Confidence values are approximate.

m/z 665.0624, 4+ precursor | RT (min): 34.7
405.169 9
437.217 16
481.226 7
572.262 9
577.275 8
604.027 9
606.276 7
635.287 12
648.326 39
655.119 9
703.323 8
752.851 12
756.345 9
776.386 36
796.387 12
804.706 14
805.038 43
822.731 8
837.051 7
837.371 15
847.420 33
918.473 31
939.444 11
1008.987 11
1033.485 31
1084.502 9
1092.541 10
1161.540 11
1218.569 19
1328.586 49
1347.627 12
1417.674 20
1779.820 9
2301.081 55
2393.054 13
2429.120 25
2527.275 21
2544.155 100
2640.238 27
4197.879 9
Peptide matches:
1. LDQGN(+0.98)LHTSVSSAQGQDAAQSEEKR, 70%
2. LDQ(+0.98)GNLHTSVSSAQGQDAAQSEEKR, 15%
Too few site-determining ions to place the modification firmly.
Precursor neutral mass: 2656.220 Da
Interpreted peaks, taking the likeliest candidate: y(5) (648.326), y(6) (776.386), y(7) (847.420), y(8) (918.473), y(9) (1033.485), y(10) (1161.540), y(11) (1218.569), y(13) (1417.674), y(14)++ (752.851), y(22) (2301.081), y(23) (2429.120), y(24) (2544.155), b(11)++ (577.275), y(10)-H2O++ (572.262)

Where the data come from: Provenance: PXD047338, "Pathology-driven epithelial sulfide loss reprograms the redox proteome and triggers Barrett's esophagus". Sample: Homo sapiens. Recorded for this sample: material: esophageal biopsy. Proteins were cut into peptides with trypsin. The experiment used timsTOF Pro 2 as its mass spectrometer.